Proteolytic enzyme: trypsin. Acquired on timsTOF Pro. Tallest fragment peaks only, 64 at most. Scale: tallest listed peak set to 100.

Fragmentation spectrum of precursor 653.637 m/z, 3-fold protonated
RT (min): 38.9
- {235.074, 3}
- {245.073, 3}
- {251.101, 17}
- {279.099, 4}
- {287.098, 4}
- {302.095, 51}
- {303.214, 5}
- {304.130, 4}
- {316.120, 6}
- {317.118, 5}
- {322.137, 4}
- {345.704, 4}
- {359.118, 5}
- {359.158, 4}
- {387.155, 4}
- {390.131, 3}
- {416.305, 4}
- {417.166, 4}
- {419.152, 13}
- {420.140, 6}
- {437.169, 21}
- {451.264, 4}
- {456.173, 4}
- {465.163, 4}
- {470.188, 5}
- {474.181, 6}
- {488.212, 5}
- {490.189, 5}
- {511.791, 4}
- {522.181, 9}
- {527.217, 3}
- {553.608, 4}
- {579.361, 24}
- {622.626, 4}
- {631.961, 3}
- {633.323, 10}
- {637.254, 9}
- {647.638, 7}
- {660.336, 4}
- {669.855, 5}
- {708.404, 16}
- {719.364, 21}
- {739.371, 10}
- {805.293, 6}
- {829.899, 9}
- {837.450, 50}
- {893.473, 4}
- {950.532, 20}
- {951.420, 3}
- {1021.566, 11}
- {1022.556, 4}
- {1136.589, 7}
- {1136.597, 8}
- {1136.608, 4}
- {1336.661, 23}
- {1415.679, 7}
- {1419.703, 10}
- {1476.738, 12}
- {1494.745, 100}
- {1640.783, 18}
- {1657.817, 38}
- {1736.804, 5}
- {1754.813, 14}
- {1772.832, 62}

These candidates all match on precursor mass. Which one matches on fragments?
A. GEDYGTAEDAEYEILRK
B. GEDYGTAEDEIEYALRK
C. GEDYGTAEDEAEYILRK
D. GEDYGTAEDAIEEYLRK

Chosen: D (GEDYGTAEDAIEEYLRK).

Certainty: 99%
Annotation:
m/z 251.101: int(DY-CO)
m/z 279.099: int(DY)
m/z 302.095: b3
m/z 303.214: y2
m/z 345.704: y5-H2O 2+
m/z 359.158: int(GTAE)
m/z 437.169: a4
m/z 465.163: b4
m/z 522.181: b5
m/z 579.361: y4
m/z 633.323: y10 2+
m/z 647.638: prec-H2O 3+
m/z 660.336: y11-NH3 2+
m/z 708.404: y5
m/z 719.364: y12 2+
m/z 739.371: y13-NH3 2+
m/z 805.293: b8-H2O
m/z 837.450: y6
m/z 950.532: y7
m/z 1021.566: y8
m/z 1136.597: y9
m/z 1336.661: y11
m/z 1419.703: y12-H2O
m/z 1476.738: y13-H2O
m/z 1494.745: y13
m/z 1640.783: y14-NH3
m/z 1657.817: y14
m/z 1754.813: y15-H2O
m/z 1772.832: y15